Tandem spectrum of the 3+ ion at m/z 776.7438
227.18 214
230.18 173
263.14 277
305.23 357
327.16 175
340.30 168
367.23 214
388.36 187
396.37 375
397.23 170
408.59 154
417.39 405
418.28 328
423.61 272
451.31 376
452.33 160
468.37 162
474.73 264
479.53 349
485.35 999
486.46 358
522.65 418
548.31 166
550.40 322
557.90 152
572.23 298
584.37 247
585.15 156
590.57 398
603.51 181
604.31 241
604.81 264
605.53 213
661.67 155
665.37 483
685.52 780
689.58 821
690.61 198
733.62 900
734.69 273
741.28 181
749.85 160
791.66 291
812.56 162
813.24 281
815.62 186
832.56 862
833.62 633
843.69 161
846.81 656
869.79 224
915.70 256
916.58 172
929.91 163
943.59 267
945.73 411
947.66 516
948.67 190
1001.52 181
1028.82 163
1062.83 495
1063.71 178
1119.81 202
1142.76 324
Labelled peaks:
y3 388.36
y4 485.35
y5 584.37
y6 685.52
y7 832.56
y8 945.73
y10 1119.81
b2 604.31
b3 733.62
b4 846.81
b5 947.66
b6 1062.83
y4-NH3 468.37
y7-NH3 815.62
y4 isotope 486.46
b3 isotope 734.69
b5 isotope 948.67
b6 isotope 1063.71
Call: [TMTpro]-LWELTDM[Oxidation]SSIFTVPNVR, probability 99%
PTMs: a TMTpro tag on the N-terminus and oxidation on M7 | Error: -2.6 ppm | Source protein: Cyclin-dependent kinase 14 (Cdk14, O35495) | Taxon: Mus musculus | Precursor neutral mass: 2327.210 Da | Order not shown by the fragments: L1-W2, N15-R17

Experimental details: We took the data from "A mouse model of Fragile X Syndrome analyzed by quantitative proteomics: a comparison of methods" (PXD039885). In terms of species, the sample is from Mus musculus. Sample details: material: cerebellum; tmt mix: wild type and Fmr1 knockout. Protein cleavage by trypsin. Which instrument and fragmentation? Orbitrap Eclipse and HCD. Fragment masses are of low resolution, good to about 0.5 m/z.